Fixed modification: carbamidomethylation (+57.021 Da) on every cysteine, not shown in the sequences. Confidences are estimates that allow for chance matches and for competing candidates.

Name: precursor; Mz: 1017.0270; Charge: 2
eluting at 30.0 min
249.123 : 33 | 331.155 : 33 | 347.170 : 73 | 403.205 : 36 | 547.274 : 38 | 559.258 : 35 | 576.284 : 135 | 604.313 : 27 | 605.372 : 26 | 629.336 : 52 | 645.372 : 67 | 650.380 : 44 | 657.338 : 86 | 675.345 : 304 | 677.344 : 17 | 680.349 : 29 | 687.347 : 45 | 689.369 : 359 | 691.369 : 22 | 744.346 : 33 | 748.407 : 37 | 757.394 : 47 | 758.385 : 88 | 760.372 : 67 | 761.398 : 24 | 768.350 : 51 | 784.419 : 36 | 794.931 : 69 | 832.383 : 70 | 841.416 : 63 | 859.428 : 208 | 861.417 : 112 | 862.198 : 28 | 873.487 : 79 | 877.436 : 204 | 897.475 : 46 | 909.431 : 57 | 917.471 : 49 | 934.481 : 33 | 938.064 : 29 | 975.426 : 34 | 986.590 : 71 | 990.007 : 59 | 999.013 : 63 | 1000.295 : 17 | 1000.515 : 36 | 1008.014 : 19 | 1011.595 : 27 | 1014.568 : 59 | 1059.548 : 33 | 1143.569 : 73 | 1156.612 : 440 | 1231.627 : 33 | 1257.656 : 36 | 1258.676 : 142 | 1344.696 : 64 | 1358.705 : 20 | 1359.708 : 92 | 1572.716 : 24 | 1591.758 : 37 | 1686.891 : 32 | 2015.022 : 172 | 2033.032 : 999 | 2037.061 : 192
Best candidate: AQFTQVTTPGELAPMQVSK, probability 0.99
Modified residues: none
Monoisotopic mass: 2032.0299 Da
Precursor error: +4.7 ppm
Explained intensity: 42%
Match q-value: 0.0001
Observed mass: 2032.039 Da
Residues whose order the peaks leave open: A1-Q2, T4-Q5, G10-E11, L12-A13, P14-K19
What each peak is: {"249.123": "int FT", "347.170": "b3", "559.258": "b5-NH3", "576.284": "b5", "629.336": "y12++", "657.338": "b6-H2O", "675.345": "b6", "689.369": "y6", "758.385": "b7-H2O", "784.419": "y15-H2O++", "859.428": "b8-H2O", "873.487": "y8", "877.436": "b8", "917.471": "y17++", "1008.014": "parent-H2O++", "1059.548": "y10", "1156.612": "y11", "1257.656": "y12", "1344.696": "b13", "1358.705": "y13", "1686.891": "y16"}

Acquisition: The sample originates from Phytophthora nicotianae. Conditions of this sample: material: zoospore flagella membrane fraction; time: zoospore stage; medium: V8 liquid medium, then 2% water agar for 7 days, zoospores released in water; extract: membrane-enriched (Mem-PER), SDS-PAGE gel band in-gel tryptic digest. Digestion: trypsin. Spectrometer: timsTOF Pro.